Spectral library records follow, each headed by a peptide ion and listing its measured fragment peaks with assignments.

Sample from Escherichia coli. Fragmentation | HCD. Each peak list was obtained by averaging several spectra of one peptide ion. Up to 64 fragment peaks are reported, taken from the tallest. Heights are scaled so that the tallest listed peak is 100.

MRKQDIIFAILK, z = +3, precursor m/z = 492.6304
102.056 10
104.053 31 immonium M
110.072 26
120.081 72 immonium F
129.103 97 y1-H2O
130.087 66 y1-NH3
136.076 48
143.082 33
147.113 94 y1
157.134 19 int. AI-CO
175.120 23
183.150 35
185.129 23 int. AI
191.118 10 int. FA-CO
199.181 18
201.124 21 int. DI-CO
211.145 15
217.138 17
219.113 33 int. FA
229.119 12 int. DI
233.165 16 int. IF-CO
242.151 25
242.187 13 y2-H2O
260.198 76 y2
261.160 20 int. IF
263.650 10 b4-H2O^2
271.123 14 b2-NH3
272.655 10 b4^2
288.150 12 b2
294.178 13
321.163 10 b5-H2O^2
321.656 20 b5-NH3^2
330.169 100 b5^2
333.201 13
364.200 38
372.714 97
373.281 24 y3
378.200 11 b6-NH3^2
386.711 56 b6^2
416.245 16 b3
417.290 15
420.744 14
429.256 70
443.254 15 b7^2
444.319 39 y4
460.248 12
478.772 13
481.765 10
495.764 17
502.790 12
538.310 21
544.304 14 b4
552.307 24 b9^2
587.345 10
591.388 98 y5
641.313 13
642.303 11 b5-NH3
659.331 100 b5
704.472 57 y6
772.415 44 b6
817.556 10 y7
843.447 10
885.499 12 b7
1103.605 20 b9
Probability: 0.99

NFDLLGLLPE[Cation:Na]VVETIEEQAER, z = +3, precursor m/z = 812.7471
101.072 16 immonium Q
102.055 15 immonium E
110.071 49
120.081 86 immonium F
129.103 27
130.087 13
136.077 21
146.061 12
147.113 28
157.135 13
169.135 17
175.088 14
175.119 100 y1
187.145 15
199.109 12
200.141 18
201.125 13
211.146 11 int. LP
217.099 20
227.104 33
228.136 16
231.136 12
234.124 72 a2
235.123 22 a2 M+1
245.094 16 b2-NH3
262.119 84 b2
326.174 21
359.135 13 b3-H2O
375.203 17 y3
376.161 55
397.247 17
489.249 18
503.258 27 y4
512.243 14
531.306 11
553.302 13
567.300 11
614.293 11 y5-H2O
632.304 30 y5
686.386 15
761.345 39 y6
775.878 21 y13^2
776.378 24 y13^2 M+1
794.427 15
832.418 13 y14^2
832.919 19 y14^2 M+1
874.435 24 y7
879.514 20
907.511 18
917.465 78 y16^2
931.480 15
952.006 11
974.004 49 y17^2
974.505 71 y17^2 M+1
975.021 23 y17^2 M+2
975.479 38 y8
1030.560 18 y18^2
1031.064 26 y18^2 M+1
1087.578 32
1104.523 28 y9
1105.553 16
1133.605 29
1203.600 23 y10
1204.629 15
Probability: 0.99

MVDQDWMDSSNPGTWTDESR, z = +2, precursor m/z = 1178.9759
175.119 7 y1
203.121 17 a2
231.116 12 b2
262.151 15 y2
302.113 6 int. DW
342.093 5
343.161 2 int. VDQ
346.143 8 b3
359.120 20 int. DQD
363.169 4
391.193 17 y3
413.145 2
458.187 3 int. VDQD
474.201 4 b4
506.221 10 y4
517.205 3
544.186 2
545.198 6 int. DQDW
571.217 2 b5-H2O
589.228 13 b5
607.268 24 y5
730.286 2
747.312 4 a6
775.308 9 b6
793.347 22 y6
894.395 8 y7
906.347 4 b7
951.415 9 y8
1021.374 3 b8
1030.457 6 y9-H2O
1048.469 100 y9
1163.514 8
1249.544 15 y11
1336.576 24 y12
1434.582 3 y13-NH3
1451.603 31 y13
1582.644 25 y14
1768.723 14 y15
1883.747 8 y16
Probability: 0.99